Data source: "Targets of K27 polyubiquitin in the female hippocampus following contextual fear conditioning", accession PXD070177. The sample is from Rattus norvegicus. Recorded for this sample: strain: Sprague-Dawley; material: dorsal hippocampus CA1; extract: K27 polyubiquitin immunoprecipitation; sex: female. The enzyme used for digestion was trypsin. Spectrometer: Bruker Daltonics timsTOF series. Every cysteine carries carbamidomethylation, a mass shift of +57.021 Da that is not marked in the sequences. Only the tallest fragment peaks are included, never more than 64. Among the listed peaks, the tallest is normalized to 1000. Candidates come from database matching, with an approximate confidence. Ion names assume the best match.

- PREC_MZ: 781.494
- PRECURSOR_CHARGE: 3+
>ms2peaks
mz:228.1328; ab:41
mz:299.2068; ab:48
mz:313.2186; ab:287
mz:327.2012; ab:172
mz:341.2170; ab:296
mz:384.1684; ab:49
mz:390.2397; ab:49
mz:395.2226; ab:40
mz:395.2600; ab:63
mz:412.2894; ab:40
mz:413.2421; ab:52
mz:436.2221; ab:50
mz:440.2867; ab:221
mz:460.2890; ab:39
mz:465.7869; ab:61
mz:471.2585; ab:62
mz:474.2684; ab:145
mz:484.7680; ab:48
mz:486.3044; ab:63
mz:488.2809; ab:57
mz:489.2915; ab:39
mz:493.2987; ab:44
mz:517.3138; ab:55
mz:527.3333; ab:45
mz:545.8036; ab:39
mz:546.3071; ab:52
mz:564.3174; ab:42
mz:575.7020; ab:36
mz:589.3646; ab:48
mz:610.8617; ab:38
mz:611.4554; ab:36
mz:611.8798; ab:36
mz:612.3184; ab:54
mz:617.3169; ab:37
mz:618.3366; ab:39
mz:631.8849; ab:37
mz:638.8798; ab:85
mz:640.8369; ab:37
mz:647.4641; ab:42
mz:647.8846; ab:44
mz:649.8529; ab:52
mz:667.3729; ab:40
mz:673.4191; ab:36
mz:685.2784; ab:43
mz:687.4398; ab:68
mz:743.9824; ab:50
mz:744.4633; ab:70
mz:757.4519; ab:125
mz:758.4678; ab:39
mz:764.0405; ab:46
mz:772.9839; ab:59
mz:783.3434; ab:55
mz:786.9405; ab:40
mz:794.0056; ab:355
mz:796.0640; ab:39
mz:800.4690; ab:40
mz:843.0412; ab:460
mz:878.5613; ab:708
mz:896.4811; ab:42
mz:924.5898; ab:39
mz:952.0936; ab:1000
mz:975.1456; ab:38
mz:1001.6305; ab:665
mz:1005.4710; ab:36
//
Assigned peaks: y12^2 687.4398, y13^2 +L 743.9824, y15^2 +VV 843.0412, y16^2 +A 878.5613, y17^2 +F 952.0936, y18^2 +V 1001.6305, b3 +IGG 228.1328, b4 +L 341.2170, b5 +V 440.2867, b8 +FAV 757.4519, a5 412.2894, internal-GGLV 327.2012
Proposed peptide: IGGLVFAVVLFSVGILLILSRR
Chance of being right: 90%
Molecular formula: C113H192N28O25; Explained intensity: 56%; Backbone bonds with an ion: 8 of 21; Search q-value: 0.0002; Protein: FXYD domain-containing ion transport regulator 6 (Fxyd6, Q91XV6); Position in protein: 38-59; Species: Rattus norvegicus